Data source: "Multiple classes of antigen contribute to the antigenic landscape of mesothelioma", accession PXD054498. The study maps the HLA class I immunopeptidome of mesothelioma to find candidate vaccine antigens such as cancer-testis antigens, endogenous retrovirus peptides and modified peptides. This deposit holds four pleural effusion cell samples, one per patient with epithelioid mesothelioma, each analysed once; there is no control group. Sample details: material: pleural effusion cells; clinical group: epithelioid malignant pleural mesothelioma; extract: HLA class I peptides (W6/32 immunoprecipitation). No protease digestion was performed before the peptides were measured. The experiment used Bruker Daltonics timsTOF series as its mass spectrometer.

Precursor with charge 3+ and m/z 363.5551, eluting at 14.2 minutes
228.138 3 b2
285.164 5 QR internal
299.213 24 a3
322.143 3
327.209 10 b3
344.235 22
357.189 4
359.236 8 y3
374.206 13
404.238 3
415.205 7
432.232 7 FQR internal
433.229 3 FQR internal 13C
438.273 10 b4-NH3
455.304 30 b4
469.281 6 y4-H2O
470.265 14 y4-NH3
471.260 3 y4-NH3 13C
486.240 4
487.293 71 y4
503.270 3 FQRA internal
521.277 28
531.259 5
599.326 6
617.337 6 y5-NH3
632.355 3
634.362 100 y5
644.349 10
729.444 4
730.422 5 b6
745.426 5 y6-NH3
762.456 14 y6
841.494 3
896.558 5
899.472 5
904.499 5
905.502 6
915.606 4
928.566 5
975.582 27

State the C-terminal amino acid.
L/I, that is, leucine or isoleucine.

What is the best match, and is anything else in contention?
RAVKFQRAI
How sure: 0.90

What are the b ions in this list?
b2, b3, b4 and b6.

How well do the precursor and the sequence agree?
Calculated m/z 363.5611 implies an error of -16.5 ppm.

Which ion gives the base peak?
mz=634.362; ion=y5; description=the last 5 residues (FQRAI), charge 1+

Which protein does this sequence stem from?
Large ribosomal subunit protein eL24 (RPL24, P83731), residues 74 to 82.